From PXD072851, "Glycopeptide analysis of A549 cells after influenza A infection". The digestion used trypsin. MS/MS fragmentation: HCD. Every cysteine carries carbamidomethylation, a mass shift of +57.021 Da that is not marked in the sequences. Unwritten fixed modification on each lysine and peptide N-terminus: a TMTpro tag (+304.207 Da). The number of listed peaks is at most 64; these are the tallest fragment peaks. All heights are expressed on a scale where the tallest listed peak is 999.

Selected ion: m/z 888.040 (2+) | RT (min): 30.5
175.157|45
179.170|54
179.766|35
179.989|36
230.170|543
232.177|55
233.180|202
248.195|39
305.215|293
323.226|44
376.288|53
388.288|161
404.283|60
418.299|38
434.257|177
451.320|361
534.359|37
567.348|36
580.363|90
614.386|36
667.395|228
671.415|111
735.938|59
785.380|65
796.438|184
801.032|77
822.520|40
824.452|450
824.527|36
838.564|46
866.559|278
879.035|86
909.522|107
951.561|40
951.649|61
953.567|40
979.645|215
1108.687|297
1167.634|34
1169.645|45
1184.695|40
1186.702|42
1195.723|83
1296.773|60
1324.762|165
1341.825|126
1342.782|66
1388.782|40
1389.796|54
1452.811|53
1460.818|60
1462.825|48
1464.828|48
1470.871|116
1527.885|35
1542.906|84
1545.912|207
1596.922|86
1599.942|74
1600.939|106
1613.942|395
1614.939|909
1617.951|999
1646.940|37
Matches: {"EKIESEK": "50%", "EKLESEK": "50%"}
Precursor neutral mass: 1774.065 Da
Annotation (top candidate): 451.320 -> y1, 1108.687 -> b4, 305.215 -> whole tag, 866.559 -> b2, 667.395 -> y3, 979.645 -> b3, 796.438 -> y4, 434.257 -> b1, 1324.762 -> b6, 1341.825 -> y6, 671.415 -> y6 2+, 909.522 -> y5, 580.363 -> y2, 879.035 -> p-H2O 2+, 1195.723 -> b5, 951.649 -> a3, 1296.773 -> a6, 838.564 -> a2